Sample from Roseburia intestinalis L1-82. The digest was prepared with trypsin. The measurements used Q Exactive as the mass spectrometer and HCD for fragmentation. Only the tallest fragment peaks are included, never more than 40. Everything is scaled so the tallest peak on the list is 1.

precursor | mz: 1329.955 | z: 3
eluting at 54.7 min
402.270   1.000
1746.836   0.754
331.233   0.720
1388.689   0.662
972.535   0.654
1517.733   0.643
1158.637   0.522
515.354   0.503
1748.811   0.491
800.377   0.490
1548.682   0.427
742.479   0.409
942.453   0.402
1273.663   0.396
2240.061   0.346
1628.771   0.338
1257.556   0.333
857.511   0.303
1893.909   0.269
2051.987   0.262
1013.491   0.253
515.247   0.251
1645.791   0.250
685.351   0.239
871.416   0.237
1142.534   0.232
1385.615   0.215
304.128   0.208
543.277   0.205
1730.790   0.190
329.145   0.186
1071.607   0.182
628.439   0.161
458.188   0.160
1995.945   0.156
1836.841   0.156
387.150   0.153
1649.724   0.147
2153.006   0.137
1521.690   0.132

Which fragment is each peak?
y3 +ALK at 331.23, y4 +A at 402.27, y5 +L at 515.35, y6 +L at 628.44, y7 +N at 742.48, y8 +D at 857.51, y9 +D at 972.54, y10 +V at 1071.61, y11 +S at 1158.64, y12 +D at 1273.66, y13 +D at 1388.69, y14 +E at 1517.73, y15 +Q at 1645.79, y16 +T at 1746.84, y17 +F at 1893.91, y19 +GT at 2051.99, y20 +T at 2153.01, y21 +S at 2240.06, b5 at 515.25, b7 +GL at 685.35, b8 +D at 800.38, b9 +A at 871.42, b10 +A at 942.45, b11 +A at 1013.49, b12 +E at 1142.53, b13 +D at 1257.56, b15 +AG at 1385.62, b16 +Y at 1548.68, b17 +T at 1649.72, b18 +V at 1748.81, y15-NH3 at 1628.77, b18-H2O at 1730.79, int. DAAA at 329.15, int. AAED at 387.15, int. DDNL at 458.19

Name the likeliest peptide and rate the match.
AAKEDGLDAAAEDAGYTVSTGTFTQEDDSVDDNLLAALK
Conf.: almost certain

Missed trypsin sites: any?
Yes, 1; the enzyme did not cut after K3.